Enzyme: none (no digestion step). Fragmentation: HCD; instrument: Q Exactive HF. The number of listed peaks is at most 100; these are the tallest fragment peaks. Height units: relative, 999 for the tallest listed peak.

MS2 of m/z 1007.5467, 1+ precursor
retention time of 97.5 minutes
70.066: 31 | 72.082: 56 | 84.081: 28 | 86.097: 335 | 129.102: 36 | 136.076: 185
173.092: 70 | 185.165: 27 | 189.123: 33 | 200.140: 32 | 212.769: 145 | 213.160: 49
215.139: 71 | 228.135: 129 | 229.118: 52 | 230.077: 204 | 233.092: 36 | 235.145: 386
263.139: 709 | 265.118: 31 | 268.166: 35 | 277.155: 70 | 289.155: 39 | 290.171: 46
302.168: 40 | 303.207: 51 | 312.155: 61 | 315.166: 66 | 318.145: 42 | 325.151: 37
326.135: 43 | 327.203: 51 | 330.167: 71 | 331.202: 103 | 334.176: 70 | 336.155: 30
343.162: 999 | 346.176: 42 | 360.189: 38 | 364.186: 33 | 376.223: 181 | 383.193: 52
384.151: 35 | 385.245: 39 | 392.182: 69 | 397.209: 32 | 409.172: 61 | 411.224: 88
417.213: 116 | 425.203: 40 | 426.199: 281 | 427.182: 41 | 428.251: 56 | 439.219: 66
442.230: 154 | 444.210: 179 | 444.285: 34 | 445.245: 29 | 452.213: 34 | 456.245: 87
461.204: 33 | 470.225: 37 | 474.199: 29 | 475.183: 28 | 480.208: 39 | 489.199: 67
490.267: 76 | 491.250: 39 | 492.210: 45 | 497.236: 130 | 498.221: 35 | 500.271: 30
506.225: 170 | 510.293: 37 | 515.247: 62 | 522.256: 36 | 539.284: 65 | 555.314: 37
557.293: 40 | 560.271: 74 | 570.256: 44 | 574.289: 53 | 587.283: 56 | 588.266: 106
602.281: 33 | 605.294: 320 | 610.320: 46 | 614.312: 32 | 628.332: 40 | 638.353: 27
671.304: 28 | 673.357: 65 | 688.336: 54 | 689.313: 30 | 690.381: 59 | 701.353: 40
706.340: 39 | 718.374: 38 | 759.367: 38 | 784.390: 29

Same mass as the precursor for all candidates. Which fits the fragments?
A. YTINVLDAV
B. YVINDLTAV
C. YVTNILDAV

B, peptide YVINDLTAV.

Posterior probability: 99%
Fragment ions: {"IND internal": 343.162, "b2": 263.139, "a2": 235.145, "L/I immonium": 86.097, "b5": 605.294, "Y immonium": 136.076, "b3": 376.223, "NDLT internal": 444.210, "VIND internal": 442.230, "b5-NH3": 588.266, "INDL internal": 456.245, "b4": 490.267, "DLT internal": 330.167, "DLT-H2O internal": 312.155, "a6": 690.381, "V immonium": 72.082, "b5-H2O": 587.283, "VIN internal": 327.203, "y3": 290.171, "b6-NH3": 701.353, "y4-H2O": 385.245, "b6": 718.374, "y2": 189.123, "y6-H2O": 614.312, "y5-H2O": 500.271}